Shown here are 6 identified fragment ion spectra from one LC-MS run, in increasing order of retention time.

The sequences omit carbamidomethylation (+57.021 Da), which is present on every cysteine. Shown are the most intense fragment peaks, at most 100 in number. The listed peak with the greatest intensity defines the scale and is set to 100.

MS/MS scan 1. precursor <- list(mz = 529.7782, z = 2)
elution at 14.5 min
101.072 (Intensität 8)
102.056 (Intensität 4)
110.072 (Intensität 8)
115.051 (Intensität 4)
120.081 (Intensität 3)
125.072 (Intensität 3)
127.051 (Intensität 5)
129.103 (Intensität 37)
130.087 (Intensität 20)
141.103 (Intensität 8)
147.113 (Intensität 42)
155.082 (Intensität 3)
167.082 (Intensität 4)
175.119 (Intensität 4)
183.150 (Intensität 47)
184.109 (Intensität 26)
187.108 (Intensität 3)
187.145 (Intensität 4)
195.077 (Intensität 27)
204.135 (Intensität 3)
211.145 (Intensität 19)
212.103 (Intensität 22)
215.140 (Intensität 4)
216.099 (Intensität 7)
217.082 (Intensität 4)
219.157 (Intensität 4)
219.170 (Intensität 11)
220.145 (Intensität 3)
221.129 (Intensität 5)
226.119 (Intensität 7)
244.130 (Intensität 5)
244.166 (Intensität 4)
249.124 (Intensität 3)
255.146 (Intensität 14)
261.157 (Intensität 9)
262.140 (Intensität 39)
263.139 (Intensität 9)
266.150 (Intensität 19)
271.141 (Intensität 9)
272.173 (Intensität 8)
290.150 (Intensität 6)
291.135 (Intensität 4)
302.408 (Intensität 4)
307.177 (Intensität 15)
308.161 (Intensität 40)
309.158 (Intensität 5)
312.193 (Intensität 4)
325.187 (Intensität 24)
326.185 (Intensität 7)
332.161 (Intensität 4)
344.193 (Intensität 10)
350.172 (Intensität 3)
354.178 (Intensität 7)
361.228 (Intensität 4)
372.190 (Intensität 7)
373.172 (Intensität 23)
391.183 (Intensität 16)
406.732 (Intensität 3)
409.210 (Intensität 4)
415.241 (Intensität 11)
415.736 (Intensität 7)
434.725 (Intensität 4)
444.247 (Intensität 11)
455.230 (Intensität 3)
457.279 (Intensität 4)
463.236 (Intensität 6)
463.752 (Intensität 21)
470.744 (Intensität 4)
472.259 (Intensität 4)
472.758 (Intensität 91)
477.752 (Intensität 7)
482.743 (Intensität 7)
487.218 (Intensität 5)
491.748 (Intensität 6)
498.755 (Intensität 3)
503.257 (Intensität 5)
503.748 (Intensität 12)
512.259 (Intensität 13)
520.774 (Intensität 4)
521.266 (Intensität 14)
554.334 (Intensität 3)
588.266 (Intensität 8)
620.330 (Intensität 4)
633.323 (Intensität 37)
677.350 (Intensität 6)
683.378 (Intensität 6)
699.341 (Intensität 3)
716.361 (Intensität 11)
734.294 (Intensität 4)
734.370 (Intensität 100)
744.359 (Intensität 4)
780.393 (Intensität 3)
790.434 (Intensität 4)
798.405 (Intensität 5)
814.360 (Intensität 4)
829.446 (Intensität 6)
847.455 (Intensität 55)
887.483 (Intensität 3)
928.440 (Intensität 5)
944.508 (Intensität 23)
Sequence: NPLTK[+114.0429]EDK - very high
Peak annotations: 147.113 is y1 | 262.140 is y2 | 391.183 is y3 | 633.323 is y4 | 734.370 is y5 | 847.455 is y6 | 944.508 is y7 | 472.758 is y7^2 | 212.103 is b2 | 325.187 is b3 | 129.103 is y1-H2O | 130.087 is y1-NH3 | 244.130 is y2-H2O | 373.172 is y3-H2O | 716.361 is y5-H2O | 829.446 is y6-H2O | 463.752 is y7-H2O^2 | 195.077 is b2-NH3 | 307.177 is b3-H2O | 308.161 is b3-NH3 | 409.210 is b4-NH3 | 780.393 is b6-NH3 | 184.109 is a2 | 520.774 is precursor-H2O^2 | 521.266 is precursor-NH3^2 | 183.150 is int(PL-CO) | 187.145 is int(LT-CO) | 211.145 is int(PL) | 215.140 is int(LT) | 312.193 is int(PLT) | 326.185 is int(TK[+114.0429]-H2O) | 344.193 is int(TK[+114.0429]) | 354.178 is int(K[+114.0429]E-H2O) | 372.190 is int(K[+114.0429]E) | 457.279 is int(LTK[+114.0429]) | 487.218 is int(K[+114.0429]ED) | 554.334 is int(PLTK[+114.0429]) | 588.266 is int(TK[+114.0429]ED) | 683.378 is int(PLTK[+114.0429]E) | 798.405 is int(PLTK[+114.0429]ED) | 102.056 is immonium E

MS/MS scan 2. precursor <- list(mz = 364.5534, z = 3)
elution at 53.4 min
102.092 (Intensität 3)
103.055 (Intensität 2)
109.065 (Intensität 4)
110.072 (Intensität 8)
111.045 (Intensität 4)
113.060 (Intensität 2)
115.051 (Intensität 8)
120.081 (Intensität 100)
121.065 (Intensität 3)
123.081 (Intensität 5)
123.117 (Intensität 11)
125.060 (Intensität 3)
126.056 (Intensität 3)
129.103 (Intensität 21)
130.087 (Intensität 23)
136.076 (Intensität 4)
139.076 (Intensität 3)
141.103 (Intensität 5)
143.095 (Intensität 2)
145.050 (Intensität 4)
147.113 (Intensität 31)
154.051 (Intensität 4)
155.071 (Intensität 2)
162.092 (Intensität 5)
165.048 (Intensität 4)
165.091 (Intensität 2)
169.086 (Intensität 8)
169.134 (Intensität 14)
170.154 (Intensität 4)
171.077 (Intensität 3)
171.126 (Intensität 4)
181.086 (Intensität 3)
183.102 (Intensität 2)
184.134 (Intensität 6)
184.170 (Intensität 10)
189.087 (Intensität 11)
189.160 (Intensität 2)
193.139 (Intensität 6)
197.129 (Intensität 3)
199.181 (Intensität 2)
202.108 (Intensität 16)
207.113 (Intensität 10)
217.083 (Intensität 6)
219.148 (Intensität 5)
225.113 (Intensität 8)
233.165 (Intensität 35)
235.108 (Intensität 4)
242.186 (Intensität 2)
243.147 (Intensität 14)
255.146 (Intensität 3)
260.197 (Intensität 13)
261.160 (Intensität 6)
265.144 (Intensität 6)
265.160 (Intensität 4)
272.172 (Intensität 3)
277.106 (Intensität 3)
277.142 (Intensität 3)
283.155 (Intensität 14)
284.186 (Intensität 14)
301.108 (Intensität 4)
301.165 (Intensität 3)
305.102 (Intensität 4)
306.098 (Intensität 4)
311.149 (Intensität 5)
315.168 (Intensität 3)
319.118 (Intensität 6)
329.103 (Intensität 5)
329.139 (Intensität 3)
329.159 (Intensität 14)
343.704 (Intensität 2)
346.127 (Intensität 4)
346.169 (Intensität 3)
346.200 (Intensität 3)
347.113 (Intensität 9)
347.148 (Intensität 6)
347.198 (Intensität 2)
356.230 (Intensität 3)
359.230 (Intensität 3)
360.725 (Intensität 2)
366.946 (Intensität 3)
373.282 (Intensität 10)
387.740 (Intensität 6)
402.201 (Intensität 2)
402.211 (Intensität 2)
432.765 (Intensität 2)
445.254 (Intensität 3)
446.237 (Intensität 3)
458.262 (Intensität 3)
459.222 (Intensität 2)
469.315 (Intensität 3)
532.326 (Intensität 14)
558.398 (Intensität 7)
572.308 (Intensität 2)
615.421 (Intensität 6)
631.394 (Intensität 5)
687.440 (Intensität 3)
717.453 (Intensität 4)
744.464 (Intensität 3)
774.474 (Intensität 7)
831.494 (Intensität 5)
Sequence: LFSEK[+114.0429]LLK - very high
Peak annotations: 147.113 is y1 | 260.197 is y2 | 373.282 is y3 | 615.421 is y4 | 744.464 is y5 | 831.494 is y6 | 261.160 is b2 | 129.103 is y1-H2O | 130.087 is y1-NH3 | 242.186 is y2-H2O | 243.147 is b2-H2O | 459.222 is b4-H2O | 233.165 is a2 | 469.315 is int(K[+114.0429]LL) | 572.308 is int(SEK[+114.0429]L) | 120.081 is immonium F

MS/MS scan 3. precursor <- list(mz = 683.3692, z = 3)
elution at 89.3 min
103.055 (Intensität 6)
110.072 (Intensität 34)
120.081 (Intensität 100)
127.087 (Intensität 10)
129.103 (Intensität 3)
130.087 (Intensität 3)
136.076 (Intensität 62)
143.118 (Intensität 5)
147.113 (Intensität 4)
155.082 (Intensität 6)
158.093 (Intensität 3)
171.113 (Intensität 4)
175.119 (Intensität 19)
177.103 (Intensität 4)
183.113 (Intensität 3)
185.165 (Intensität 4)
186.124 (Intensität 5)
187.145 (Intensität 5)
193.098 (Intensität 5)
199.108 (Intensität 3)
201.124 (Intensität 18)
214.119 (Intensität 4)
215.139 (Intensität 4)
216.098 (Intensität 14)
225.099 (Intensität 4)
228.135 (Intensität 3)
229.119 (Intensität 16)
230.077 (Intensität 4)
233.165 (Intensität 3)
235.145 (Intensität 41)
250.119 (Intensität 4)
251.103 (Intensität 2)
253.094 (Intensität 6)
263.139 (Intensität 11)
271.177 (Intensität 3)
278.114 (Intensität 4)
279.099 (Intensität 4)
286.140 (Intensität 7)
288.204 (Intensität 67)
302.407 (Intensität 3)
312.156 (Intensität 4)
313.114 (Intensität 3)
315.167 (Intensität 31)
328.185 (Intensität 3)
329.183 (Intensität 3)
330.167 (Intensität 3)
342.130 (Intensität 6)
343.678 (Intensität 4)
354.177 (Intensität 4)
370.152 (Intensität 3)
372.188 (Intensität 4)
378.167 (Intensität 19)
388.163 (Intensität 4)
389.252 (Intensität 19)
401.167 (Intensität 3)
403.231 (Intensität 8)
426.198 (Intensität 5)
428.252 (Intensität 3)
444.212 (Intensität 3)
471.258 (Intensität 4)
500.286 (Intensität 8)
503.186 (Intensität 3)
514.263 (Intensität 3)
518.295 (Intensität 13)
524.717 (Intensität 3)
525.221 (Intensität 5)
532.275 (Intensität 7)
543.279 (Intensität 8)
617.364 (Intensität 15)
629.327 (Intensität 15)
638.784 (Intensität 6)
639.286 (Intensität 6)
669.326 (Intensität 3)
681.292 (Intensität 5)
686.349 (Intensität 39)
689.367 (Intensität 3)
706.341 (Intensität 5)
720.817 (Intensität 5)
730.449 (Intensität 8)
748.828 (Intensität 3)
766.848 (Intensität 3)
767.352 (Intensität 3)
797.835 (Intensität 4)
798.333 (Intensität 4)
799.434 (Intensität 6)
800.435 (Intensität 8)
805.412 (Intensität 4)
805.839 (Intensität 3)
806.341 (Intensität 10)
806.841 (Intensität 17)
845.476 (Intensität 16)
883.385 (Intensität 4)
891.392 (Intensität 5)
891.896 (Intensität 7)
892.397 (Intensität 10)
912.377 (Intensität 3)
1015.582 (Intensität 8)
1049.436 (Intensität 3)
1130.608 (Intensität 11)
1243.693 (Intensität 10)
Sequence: VYDITNVLDGIDLVEK[+114.0429]K - very high
Peak annotations: 147.113 is y1 | 389.252 is y2 | 518.295 is y3 | 617.364 is y4 | 730.449 is y5 | 845.476 is y6 | 1015.582 is y8 | 1130.608 is y9 | 1243.693 is y10 | 263.139 is b2 | 378.167 is b3 | 706.341 is b6 | 805.412 is b7 | 129.103 is y1-H2O | 130.087 is y1-NH3 | 500.286 is y3-H2O | 235.145 is a2 | 286.140 is int(LDG) | 312.156 is int(DIT-H2O) | 315.167 is int(TNV) | 328.185 is int(VLD) | 329.183 is int(ITN) | 330.167 is int(DIT) | 401.167 is int(DGID) | 428.252 is int(ITNV) | 444.212 is int(DITN) | 471.258 is int(VEK[+114.0429]) | 136.076 is immonium Y
Apparently also in the isolation window: YSHDFNFHINYGDLGFLGPEDLR [z=4] - 175.119 is y1 | 251.103 is b2 | 288.204 is y2 | 388.163 is b3 | 403.231 is y3 | 503.186 is b4 | 532.275 is y4 | 629.327 is y5 | 686.349 is y6 | 799.434 is y7

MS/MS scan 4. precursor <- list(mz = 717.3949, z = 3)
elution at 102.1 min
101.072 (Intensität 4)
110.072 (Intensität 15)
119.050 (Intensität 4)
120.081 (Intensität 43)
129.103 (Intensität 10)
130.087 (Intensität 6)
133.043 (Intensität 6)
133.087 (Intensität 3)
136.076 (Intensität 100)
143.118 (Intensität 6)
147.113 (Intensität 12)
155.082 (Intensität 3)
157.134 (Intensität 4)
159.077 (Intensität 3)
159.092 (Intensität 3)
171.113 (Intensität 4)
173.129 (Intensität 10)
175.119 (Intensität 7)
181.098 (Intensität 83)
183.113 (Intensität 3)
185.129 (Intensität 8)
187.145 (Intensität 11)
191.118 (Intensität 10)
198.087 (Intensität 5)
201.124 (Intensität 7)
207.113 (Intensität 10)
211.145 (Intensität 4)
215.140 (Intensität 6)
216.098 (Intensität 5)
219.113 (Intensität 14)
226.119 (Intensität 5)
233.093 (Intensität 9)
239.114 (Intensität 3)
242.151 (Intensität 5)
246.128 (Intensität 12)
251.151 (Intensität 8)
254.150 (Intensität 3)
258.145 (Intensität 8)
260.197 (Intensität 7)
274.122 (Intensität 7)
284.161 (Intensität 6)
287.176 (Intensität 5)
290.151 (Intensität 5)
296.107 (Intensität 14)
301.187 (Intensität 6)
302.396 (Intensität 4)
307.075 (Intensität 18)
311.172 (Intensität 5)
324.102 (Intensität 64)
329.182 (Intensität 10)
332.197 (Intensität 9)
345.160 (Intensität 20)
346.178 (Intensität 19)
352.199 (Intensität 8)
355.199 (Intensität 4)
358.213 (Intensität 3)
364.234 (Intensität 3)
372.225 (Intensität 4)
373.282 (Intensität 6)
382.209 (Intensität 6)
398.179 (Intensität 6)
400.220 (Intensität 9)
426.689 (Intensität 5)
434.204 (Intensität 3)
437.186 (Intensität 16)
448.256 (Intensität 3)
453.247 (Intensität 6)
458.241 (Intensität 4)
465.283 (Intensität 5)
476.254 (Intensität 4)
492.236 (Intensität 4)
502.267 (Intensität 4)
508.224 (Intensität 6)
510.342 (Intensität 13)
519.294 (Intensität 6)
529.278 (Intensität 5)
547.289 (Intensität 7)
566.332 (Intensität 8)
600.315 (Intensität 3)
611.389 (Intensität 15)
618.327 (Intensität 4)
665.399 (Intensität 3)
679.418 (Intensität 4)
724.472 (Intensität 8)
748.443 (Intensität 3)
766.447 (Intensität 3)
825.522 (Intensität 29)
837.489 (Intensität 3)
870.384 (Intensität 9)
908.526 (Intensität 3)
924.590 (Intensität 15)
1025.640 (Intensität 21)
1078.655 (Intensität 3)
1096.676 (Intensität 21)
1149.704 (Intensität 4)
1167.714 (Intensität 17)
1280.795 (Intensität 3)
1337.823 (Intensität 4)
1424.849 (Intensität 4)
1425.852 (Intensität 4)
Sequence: YCLAFASGLAATVTITHLLK - very high
Peak annotations: 147.113 is y1 | 260.197 is y2 | 373.282 is y3 | 187.145 is y3^2 | 510.342 is y4 | 611.389 is y5 | 724.472 is y6 | 825.522 is y7 | 924.590 is y8 | 1025.640 is y9 | 1096.676 is y10 | 1167.714 is y11 | 1280.795 is y12 | 1337.823 is y13 | 1424.849 is y14 | 748.443 is y15^2 | 324.102 is b2 | 437.186 is b3 | 508.224 is b4 | 870.384 is b8 | 129.103 is y1-H2O | 130.087 is y1-NH3 | 1078.655 is y10-H2O | 1149.704 is y11-H2O | 296.107 is a2 | 143.118 is int(GL-CO) | 157.134 is int(LA-CO) | 159.077 is int(AS) | 171.113 is int(GL) | 173.129 is int(TV-CO) | 183.113 is int(TV-H2O) | 185.129 is int(LA) | 191.118 is int(AF-CO) | 198.087 is int(ASG-H2O) | 201.124 is int(TV) | 215.140 is int(TI) | 216.098 is int(ASG) | 219.113 is int(AF) | 239.114 is int(TH) | 242.151 is int(GLA) | 246.128 is int(CL-CO) | 251.151 is int(HL) | 258.145 is int(SGL) | 274.122 is int(CL) | 290.151 is int(AFA) | 329.182 is int(ASGL) | 332.197 is int(LAF) | 345.160 is int(CLA) | 352.199 is int(ITH) | 364.234 is int(HLL) | 453.247 is int(TITH) | 465.283 is int(ITHL) | 110.072 is immonium H | 120.081 is immonium F | 133.043 is immonium C(cam) | 136.076 is immonium Y | 1425.852 is y14+i

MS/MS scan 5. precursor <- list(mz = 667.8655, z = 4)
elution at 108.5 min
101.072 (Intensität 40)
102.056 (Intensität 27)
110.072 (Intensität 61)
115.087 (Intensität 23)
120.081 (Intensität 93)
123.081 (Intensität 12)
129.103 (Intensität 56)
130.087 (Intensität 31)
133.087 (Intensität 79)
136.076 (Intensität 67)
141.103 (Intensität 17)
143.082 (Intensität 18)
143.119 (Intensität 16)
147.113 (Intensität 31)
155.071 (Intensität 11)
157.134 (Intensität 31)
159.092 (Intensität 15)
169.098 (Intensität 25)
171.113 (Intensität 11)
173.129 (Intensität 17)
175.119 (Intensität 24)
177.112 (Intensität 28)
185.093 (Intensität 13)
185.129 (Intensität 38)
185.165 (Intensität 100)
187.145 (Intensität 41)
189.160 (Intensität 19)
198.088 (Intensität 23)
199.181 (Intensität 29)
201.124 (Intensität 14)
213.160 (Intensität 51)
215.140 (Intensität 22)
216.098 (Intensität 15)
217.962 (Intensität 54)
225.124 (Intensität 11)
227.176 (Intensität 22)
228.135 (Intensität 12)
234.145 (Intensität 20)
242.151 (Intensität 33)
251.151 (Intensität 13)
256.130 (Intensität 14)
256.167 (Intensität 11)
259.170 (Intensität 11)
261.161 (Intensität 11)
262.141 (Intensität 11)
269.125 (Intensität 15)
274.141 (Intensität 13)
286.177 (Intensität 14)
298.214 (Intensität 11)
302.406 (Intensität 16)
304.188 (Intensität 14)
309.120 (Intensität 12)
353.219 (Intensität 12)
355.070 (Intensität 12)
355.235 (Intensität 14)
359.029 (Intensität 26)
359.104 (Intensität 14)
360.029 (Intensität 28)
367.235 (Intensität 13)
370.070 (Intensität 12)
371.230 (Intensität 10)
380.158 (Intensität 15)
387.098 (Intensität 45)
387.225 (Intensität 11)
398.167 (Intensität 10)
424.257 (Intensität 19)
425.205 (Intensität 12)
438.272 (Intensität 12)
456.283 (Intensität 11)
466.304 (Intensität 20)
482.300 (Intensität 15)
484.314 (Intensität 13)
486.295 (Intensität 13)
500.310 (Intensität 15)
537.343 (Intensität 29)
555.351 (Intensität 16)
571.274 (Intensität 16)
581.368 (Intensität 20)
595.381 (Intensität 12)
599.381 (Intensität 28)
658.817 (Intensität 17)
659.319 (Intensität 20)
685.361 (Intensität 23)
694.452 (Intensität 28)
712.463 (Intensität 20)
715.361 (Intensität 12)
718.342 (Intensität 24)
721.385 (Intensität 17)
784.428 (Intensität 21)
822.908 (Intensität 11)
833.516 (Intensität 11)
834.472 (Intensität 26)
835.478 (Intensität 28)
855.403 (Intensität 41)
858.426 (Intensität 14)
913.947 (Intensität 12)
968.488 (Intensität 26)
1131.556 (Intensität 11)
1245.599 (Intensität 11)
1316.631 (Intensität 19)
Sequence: VLTTALLLQAGSALANYIHFSSYSK - very high
Peak annotations: 147.113 is y1 | 234.145 is y2 | 571.274 is y5 | 718.342 is y6 | 855.403 is y7 | 968.488 is y8 | 1131.556 is y9 | 1245.599 is y10 | 1316.631 is y11 | 658.817 is y11^2 | 715.361 is y12^2 | 822.908 is y15^2 | 858.426 is y16^2 | 213.160 is b2 | 486.295 is b5 | 599.381 is b6 | 712.463 is b7 | 129.103 is y1-H2O | 130.087 is y1-NH3 | 913.947 is y17-NH3^2 | 581.368 is b6-H2O | 694.452 is b7-H2O | 185.165 is a2 | 198.088 is int(AGS-H2O) | 216.098 is int(AGS) | 256.130 is int(TTA-H2O) | 256.167 is int(ALA) | 274.141 is int(TTA) | 286.177 is int(TAL) | 298.214 is int(ALL) | 355.235 is int(LLQ) | 387.225 is int(LTTA) | 101.072 is immonium Q | 110.072 is immonium H | 120.081 is immonium F | 136.076 is immonium Y | 659.319 is y11^2+i

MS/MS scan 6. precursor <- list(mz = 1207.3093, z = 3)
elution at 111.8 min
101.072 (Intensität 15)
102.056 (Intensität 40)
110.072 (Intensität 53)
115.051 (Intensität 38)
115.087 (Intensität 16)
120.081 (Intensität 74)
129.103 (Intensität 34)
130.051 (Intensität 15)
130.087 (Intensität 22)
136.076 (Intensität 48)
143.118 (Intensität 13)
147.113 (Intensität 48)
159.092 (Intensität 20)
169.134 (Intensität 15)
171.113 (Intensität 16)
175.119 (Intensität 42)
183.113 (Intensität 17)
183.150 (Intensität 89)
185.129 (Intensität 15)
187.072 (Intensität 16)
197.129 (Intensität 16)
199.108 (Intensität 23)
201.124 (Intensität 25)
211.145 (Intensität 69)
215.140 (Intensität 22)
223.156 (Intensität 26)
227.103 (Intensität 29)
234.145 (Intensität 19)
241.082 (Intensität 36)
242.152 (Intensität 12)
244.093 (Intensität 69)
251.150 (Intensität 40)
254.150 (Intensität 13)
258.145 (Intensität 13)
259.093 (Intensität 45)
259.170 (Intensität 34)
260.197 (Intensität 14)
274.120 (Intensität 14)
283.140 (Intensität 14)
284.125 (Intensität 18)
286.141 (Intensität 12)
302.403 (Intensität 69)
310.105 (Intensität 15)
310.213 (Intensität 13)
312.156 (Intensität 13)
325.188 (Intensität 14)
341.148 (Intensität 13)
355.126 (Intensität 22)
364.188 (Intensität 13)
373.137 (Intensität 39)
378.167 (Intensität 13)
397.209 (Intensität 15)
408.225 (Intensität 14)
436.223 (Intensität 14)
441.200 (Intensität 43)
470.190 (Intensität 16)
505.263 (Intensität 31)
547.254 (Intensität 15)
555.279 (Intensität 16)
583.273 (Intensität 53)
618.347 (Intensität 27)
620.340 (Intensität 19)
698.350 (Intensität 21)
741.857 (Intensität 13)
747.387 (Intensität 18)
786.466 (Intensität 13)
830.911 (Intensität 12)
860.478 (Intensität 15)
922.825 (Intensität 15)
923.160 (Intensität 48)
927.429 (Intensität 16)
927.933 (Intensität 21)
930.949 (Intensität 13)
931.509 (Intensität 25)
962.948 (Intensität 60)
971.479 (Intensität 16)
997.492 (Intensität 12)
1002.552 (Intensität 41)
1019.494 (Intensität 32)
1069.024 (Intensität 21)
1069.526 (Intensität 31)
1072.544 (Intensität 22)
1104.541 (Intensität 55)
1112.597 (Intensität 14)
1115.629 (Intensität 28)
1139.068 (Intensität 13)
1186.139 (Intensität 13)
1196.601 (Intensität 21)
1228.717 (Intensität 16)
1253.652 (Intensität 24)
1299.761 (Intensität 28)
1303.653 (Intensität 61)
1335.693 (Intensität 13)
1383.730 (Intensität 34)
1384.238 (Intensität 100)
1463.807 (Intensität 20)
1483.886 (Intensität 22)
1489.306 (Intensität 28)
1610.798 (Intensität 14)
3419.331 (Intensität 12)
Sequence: HLVTM[+15.9949]ATSEHVIM[+15.9949]QNEALVALALIAALELGTAEK - very high
Peak annotations: 147.113 is y1 | 505.263 is y5 | 618.347 is y6 | 747.387 is y7 | 860.478 is y8 | 931.509 is y9 | 1002.552 is y10 | 1115.629 is y11 | 1228.717 is y12 | 1299.761 is y13 | 1483.886 is y15 | 251.150 is b2 | 1335.693 is b12 | 741.857 is b13^2 | 927.429 is b16^2 | 962.948 is b17^2 | 1019.494 is b18^2 | 1069.024 is b19^2 | 1104.541 is b20^2 | 1196.601 is b22^2 | 129.103 is y1-H2O | 130.087 is y1-NH3 | 258.145 is y2-H2O | 223.156 is a2 | 101.072 is immonium Q | 102.056 is immonium E | 110.072 is immonium H | 927.933 is b16^2+i | 1069.526 is b19^2+i

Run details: The sample was obtained from Homo sapiens. Experimental condition: strain: U2OS; material: cells; treatment: MG132 (proteasome inhibitor); dose: 10 µM; time: 4 h; medium: DMEM with 10% fetal bovine serum; extract: diGly (K-ε-GG) antibody enrichment; fraction: pool P2. Digestion was done with trypsin. Peptides were fragmented with HCD and the spectra were recorded on Q Exactive.